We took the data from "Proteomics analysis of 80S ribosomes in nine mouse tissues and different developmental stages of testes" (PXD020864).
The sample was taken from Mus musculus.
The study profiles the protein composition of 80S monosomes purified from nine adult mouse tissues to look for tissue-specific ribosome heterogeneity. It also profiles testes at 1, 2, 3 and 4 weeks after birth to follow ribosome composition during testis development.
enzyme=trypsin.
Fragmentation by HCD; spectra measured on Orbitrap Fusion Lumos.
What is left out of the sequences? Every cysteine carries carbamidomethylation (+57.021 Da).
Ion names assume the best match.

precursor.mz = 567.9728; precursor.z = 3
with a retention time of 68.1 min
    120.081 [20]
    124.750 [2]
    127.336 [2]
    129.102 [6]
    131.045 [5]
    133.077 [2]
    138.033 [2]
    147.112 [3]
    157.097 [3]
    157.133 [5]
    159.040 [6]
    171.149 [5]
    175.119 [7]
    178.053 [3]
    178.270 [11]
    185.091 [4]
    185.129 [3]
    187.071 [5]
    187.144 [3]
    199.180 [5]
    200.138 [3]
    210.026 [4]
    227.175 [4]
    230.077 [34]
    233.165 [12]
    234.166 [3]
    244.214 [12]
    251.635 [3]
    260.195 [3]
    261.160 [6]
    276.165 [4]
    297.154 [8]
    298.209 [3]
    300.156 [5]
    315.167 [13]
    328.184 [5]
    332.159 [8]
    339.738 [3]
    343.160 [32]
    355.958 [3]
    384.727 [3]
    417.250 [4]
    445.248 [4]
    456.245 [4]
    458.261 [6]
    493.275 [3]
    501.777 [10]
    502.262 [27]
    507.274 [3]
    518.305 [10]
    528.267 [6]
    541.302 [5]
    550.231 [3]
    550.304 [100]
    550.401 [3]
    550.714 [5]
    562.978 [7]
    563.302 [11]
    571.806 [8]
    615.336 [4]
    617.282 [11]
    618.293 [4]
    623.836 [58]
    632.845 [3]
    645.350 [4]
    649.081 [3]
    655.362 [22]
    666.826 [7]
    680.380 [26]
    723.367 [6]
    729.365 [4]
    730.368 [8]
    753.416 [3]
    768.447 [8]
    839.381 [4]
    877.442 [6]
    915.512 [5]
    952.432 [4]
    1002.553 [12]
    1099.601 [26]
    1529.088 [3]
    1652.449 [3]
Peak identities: {"175.119": "y1 +R", "518.305": "y4 +SQK", "655.362": "y5 +H", "328.184": "y5 2+", "768.447": "y6 +I", "384.727": "y6 2+", "915.512": "y7 +F", "458.261": "y7 2+", "1002.553": "y8 +S", "501.777": "y8 2+", "1099.601": "y9 +P", "550.304": "y9 2+", "623.836": "y10 2+ +F", "680.380": "y11 2+ +L", "159.040": "b1 +(+43.01)-D", "230.077": "b2 +A", "343.160": "b3 +I", "456.245": "b4 +L", "541.302": "y9-H2O 2+", "131.045": "a1", "315.167": "a3", "157.097": "internal PS-CO", "157.133": "internal AI-CO", "185.091": "internal PS", "185.129": "internal AI", "199.180": "internal IL-CO", "227.175": "internal IL", "233.165": "internal LF-CO", "261.160": "internal LF", "332.159": "internal FPS", "120.081": "F immonium"}
Sequence: (+43.01)-DAILFPSFIHSQKR
Est. probability: 45%
Also possible: (+43.01)-DALLFPSFIHSQKR (confidence 45%)
Leucine and isoleucine cannot be told apart here.